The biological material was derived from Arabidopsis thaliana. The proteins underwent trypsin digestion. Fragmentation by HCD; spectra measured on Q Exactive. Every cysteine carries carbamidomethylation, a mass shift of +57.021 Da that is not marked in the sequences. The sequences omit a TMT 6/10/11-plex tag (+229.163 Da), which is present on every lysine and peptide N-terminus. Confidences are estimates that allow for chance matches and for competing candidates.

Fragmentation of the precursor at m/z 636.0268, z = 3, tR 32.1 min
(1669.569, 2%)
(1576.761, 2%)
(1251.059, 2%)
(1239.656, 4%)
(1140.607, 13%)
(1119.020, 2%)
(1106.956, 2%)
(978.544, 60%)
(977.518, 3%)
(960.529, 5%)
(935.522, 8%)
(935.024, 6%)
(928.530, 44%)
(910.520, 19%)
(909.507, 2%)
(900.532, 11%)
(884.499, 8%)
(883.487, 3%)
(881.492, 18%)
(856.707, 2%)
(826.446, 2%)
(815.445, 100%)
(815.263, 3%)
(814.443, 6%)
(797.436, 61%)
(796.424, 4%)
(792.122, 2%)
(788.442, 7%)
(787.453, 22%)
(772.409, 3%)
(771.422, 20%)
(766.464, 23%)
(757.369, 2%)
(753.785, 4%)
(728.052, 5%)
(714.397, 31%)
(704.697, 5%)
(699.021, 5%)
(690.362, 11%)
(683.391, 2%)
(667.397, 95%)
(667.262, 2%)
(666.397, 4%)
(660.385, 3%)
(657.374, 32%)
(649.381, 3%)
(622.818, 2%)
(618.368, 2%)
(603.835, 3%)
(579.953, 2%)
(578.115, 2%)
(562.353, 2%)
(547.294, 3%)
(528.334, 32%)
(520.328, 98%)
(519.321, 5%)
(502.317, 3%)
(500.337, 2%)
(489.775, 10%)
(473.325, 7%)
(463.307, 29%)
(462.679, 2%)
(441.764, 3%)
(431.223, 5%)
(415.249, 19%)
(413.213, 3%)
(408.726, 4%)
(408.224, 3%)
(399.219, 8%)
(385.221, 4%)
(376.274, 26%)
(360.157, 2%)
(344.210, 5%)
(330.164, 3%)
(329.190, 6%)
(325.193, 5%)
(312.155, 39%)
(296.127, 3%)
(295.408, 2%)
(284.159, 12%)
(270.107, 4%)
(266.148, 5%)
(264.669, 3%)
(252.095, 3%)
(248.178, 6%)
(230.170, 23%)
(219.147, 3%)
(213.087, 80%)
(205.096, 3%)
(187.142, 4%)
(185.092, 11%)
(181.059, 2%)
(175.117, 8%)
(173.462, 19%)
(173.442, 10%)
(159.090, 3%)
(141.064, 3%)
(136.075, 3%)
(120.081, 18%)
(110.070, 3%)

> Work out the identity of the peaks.
  376.27 y1
  463.31 y2
  520.33 y3
  667.40 y4
  766.46 y5
  881.49 y6
  978.54 y7
  489.78 y7^2
  344.21 b1
  415.25 b2
  528.33 b3
  657.37 b4
  714.40 b5
  815.45 b6
  928.53 b7
  1140.61 b9
  502.32 y3-H2O
  649.38 y4-H2O
  325.19 y4-H2O^2
  960.53 y7-H2O
  797.44 b6-H2O
  910.52 b7-H2O
  500.34 a3
  787.45 a6
  900.53 a7
  185.09 PD-CO internal
  205.10 FG internal
  213.09 PD internal
  312.16 PDV internal
  120.08 Imm-F
  230.17 cleaved tag

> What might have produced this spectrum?
1. NALEGTIPDVFGSK - high

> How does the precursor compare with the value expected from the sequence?
The mass error is -1.4 ppm, as the calculated m/z is 636.0277.

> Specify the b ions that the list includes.
b1, b2, b3, b4, b5, b6, b7 and b9.

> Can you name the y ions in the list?
y1, y2, y3, y4, y5, y6 and y7.